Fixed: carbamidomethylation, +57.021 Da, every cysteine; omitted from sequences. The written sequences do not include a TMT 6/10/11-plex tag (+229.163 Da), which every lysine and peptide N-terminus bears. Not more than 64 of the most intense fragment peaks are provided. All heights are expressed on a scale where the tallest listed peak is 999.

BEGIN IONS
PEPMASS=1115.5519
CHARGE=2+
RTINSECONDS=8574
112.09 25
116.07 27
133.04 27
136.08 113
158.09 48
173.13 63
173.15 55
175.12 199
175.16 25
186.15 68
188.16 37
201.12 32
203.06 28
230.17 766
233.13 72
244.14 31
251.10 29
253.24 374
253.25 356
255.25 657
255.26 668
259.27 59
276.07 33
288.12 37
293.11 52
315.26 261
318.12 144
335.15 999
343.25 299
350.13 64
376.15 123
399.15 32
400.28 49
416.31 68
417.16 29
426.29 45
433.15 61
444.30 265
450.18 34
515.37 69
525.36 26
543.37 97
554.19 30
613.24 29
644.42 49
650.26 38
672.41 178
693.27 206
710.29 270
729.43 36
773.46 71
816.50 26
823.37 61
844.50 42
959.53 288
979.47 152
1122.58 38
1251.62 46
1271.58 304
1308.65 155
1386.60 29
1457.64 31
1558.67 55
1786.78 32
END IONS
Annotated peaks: -
ID: unidentified
Observed mass: 2229.089 Da

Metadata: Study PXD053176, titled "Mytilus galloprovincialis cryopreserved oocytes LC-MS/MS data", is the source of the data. Source organism: Mytilus galloprovincialis. Sample details: material: oocytes; multiplexed conditions: seawater control, DMSO 1.5 M, ethylene glycol 1.5 M, each cryoprotectant with flash freezing or monitored slow freezing; fraction: 4. Enzyme used for proteolysis: trypsin. What were the spectra measured on? LTQ Orbitrap Elite.